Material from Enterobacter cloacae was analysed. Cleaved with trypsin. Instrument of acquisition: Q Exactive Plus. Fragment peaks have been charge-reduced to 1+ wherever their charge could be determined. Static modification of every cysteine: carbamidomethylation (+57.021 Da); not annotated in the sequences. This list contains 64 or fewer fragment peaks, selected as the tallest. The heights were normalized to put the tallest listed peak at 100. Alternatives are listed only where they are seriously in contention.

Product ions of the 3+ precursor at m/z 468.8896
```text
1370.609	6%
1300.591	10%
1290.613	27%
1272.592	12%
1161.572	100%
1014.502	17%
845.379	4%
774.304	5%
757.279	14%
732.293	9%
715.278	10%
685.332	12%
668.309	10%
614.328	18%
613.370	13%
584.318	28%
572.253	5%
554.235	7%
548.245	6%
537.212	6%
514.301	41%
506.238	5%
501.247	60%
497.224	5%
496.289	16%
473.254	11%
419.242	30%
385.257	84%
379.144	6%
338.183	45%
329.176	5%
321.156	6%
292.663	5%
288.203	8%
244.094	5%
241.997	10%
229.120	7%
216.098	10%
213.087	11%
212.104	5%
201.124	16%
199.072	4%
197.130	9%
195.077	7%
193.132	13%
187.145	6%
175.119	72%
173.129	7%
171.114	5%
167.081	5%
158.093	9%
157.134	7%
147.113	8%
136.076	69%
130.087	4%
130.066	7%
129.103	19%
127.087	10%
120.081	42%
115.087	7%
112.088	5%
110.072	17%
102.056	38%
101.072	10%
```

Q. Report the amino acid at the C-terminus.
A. That is arginine (R).

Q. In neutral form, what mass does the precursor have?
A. Applying (m/z − 1.00728) × 3 yields 1403.647 Da.

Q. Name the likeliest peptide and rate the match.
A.
1. NEFREDLYYR (0.99)

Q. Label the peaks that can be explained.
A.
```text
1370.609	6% n/a
1300.591	10% n/a
1290.613	27% y9
1272.592	12% y9-H2O
1161.572	100% y8
1014.502	17% y7
845.379	4% n/a
774.304	5% b6-NH3
757.279	14% n/a
732.293	9% n/a
715.278	10% n/a
685.332	12% n/a
668.309	10% n/a
614.328	18% y4
613.370	13% n/a
584.318	28% n/a
572.253	5% n/a
554.235	7% n/a
548.245	6% FRED internal
537.212	6% n/a
514.301	41% n/a
506.238	5% n/a
501.247	60% y3
497.224	5% n/a
496.289	16% n/a
473.254	11% n/a
419.242	30% n/a
385.257	84% n/a
379.144	6% n/a
338.183	45% y2
329.176	5% n/a
321.156	6% y2-NH3
292.663	5% n/a
288.203	8% n/a
244.094	5% b2
241.997	10% n/a
229.120	7% DL internal
216.098	10% a2
213.087	11% n/a
212.104	5% n/a
201.124	16% DL-CO internal
199.072	4% n/a
197.130	9% n/a
195.077	7% n/a
193.132	13% n/a
187.145	6% n/a
175.119	72% y1
173.129	7% n/a
171.114	5% n/a
167.081	5% n/a
158.093	9% y1-NH3
157.134	7% n/a
147.113	8% n/a
136.076	69% immonium Y
130.087	4% n/a
130.066	7% n/a
129.103	19% n/a
127.087	10% n/a
120.081	42% immonium F
115.087	7% n/a
112.088	5% immonium R-NH3
110.072	17% n/a
102.056	38% immonium E
101.072	10% n/a
```

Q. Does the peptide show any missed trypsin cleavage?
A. 1, located after R4.

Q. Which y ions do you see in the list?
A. y1, y2, y3, y4, y7, y8 and y9.